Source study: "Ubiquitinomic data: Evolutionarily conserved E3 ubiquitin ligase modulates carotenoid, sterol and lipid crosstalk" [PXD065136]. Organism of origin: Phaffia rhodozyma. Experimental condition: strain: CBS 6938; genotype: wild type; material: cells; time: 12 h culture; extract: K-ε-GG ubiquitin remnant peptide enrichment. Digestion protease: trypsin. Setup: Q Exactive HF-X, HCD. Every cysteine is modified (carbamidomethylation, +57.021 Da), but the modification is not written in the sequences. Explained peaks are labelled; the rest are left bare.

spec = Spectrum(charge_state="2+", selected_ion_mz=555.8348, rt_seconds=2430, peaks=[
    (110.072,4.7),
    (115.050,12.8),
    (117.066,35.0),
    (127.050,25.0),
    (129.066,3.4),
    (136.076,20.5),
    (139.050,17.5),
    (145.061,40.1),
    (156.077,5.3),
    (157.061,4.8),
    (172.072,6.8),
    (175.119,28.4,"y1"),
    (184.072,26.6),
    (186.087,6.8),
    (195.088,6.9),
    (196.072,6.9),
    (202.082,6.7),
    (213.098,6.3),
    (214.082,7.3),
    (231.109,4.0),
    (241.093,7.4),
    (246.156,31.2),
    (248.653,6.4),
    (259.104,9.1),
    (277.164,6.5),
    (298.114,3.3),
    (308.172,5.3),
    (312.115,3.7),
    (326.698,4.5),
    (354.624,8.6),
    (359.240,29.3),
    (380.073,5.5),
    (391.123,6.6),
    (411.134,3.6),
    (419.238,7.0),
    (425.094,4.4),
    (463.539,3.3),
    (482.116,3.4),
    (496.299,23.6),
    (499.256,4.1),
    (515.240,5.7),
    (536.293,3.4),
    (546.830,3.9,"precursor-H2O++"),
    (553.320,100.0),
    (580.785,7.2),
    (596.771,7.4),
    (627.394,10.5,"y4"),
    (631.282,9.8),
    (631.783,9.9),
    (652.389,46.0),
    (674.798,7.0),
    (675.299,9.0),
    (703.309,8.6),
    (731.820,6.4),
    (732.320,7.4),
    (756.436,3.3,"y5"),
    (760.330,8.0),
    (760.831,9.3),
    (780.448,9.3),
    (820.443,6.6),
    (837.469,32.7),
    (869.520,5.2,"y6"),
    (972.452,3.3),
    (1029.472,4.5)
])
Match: QLLEPK[GG]LR
Conf.: very likely, 90%
Modifications: a diglycine remnant of ubiquitin on K6
Elemental formula: C49H87N15O14
Calculated monoisotopic mass: 1109.6557 Da
Intensity explained: 7%
Protein's organism: Phaffia rhodozyma
Precursor neutral mass: 1109.655 Da
Residues the ladder does not order: Q1-L2, P5-L7